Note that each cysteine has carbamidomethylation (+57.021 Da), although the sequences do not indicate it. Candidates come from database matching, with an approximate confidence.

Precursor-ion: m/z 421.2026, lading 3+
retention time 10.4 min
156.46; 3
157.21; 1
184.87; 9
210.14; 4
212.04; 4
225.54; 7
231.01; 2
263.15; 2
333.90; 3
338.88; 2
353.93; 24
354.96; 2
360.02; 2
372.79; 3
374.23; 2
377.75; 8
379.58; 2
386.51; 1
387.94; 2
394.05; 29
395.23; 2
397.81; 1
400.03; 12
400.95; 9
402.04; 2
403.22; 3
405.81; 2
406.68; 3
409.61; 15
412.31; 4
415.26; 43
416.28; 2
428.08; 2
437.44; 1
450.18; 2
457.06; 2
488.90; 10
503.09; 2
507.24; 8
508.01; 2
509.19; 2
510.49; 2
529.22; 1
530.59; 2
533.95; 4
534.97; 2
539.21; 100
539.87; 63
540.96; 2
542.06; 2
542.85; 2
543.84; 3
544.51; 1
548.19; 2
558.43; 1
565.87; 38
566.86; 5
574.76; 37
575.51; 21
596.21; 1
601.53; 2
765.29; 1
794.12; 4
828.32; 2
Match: LATM[Oxidation]YSEM[Oxidation]KR
Estimated confidence: 99%
Precursor error: +1.4 ppm
Backbone bonds with an ion: 4 of 9
Protein: Adenylosuccinate lyase (C8U37_11340, A0A2T5IIG7)
Precursor neutral mass: 1260.586 Da
Order not fixed by the main ion series: M4-E7, M8-R10
Peaks accounted for: 184.87 is b2 | 353.93 is y8-H2O 3+ | 450.18 is y3 | 488.90 is y7 2+ | 539.21 is y8 2+ | 565.87 is y9-H2O 2+ | 574.76 is y9 2+

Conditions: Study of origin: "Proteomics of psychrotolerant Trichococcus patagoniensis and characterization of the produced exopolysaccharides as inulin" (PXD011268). Sample origin: Trichococcus patagoniensis. Recorded for this sample: strain: DSM 18806T; material: cells; treatment: growth at 30 °C; extract: French press lysate, in-gel tryptic digest; fraction: gel slice d. Peptides were generated by digestion with trypsin. These are CID spectra acquired on LTQ Orbitrap. Fragment m/z values are accurate only to about 0.5.